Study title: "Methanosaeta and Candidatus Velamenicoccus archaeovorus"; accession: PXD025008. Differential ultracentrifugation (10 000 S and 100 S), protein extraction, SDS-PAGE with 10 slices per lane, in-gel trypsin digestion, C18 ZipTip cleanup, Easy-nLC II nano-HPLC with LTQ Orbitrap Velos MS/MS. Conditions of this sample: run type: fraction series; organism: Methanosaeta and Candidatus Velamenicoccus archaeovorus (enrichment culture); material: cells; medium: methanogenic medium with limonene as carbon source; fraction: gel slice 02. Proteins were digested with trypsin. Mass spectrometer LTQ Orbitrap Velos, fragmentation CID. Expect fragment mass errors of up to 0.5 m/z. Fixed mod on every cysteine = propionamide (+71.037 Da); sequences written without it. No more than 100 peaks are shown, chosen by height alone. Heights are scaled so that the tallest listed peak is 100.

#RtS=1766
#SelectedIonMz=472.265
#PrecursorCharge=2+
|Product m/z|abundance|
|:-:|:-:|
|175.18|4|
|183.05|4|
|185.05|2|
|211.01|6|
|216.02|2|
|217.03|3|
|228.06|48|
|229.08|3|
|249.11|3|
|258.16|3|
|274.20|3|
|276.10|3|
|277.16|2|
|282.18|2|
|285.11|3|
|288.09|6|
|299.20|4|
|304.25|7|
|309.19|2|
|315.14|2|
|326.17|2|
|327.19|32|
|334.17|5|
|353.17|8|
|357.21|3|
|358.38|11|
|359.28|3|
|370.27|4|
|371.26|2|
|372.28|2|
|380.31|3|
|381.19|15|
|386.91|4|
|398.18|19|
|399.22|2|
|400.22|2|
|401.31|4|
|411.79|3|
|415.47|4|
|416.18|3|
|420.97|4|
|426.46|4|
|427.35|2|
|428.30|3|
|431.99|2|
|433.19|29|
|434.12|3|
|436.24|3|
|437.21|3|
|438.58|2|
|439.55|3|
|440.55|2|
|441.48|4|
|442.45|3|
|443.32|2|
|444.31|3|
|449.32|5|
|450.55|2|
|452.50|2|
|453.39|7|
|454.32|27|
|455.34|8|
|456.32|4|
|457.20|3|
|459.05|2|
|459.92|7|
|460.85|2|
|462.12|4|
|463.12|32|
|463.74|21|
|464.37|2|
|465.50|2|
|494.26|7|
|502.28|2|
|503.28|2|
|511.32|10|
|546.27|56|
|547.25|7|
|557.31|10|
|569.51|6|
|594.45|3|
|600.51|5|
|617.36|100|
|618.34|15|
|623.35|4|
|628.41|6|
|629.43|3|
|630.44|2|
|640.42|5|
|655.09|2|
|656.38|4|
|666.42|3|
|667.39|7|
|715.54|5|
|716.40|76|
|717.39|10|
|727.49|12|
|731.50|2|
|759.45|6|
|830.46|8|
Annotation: y1+ = 175.18, b2-NH3+ = 211.01, b2+ = 228.06, a3+ = 299.20, y2+ = 304.25, b3+ = 327.19, b4-NH3+ = 381.19, b4+ = 398.18, b4+ M+1 = 399.22, y3+ = 433.19, y3+ M+1 = 434.12, prec-H2O++ = 463.12, b5-NH3+ = 494.26, b5+ = 511.32, y4+ = 546.27, y4+ M+1 = 547.25, y5+ = 617.36, y5+ M+1 = 618.34, b6-NH3+ = 623.35, b6+ = 640.42, y6+ = 716.40, y6+ M+1 = 717.39, y7+ = 830.46
Top candidate: LNVALEER
Certainty: 99%
Formula: C40H70N12O14; Share of listed intensity explained: 60%; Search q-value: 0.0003; Observed mass: 942.515 Da; Order taken from the database: none